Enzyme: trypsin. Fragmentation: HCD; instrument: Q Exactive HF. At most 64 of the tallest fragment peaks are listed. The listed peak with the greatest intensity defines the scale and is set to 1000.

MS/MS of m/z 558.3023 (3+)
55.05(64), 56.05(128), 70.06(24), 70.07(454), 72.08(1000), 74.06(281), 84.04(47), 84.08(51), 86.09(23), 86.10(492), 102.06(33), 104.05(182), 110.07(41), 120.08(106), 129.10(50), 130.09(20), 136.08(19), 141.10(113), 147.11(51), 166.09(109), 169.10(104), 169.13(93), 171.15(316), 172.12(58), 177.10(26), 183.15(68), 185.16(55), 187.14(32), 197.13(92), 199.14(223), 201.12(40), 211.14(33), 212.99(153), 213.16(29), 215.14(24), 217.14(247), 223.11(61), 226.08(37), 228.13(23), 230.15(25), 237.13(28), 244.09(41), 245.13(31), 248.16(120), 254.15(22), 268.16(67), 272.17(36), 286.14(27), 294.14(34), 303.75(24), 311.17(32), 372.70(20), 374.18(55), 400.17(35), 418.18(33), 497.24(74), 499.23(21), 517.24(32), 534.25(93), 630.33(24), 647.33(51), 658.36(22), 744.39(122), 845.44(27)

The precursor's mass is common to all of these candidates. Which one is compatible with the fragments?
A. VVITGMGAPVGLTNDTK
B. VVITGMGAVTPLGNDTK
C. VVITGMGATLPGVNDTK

B = VVITGMGAVTPLGNDTK.

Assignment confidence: confident
Peak assignments: imm. P (70.07) | imm. V (72.08) | y1(2+) (74.06) | imm. K-NH3 (84.08) | imm. L/I (86.10) | imm. M (104.05) | y1-H2O (129.10) | y1-NH3 (130.09) | y1 (147.11) | a2 (171.15) | PL-CO internal (183.15) | VI-CO internal (185.16) | IT-CO internal (187.14) | IT-H2O internal (197.13) | b2 (199.14) | VT internal (201.12) | PL internal (211.14) | VI internal (213.16) | IT internal (215.14) | GAV internal (228.13) | y2-H2O (230.15) | y2 (248.16) | PLG internal (268.16) | y7(2+) (372.70) | PLGND internal (497.24) | y5 (534.25) | y6 (647.33) | b7 (658.36) | y7 (744.39) | y8 (845.44)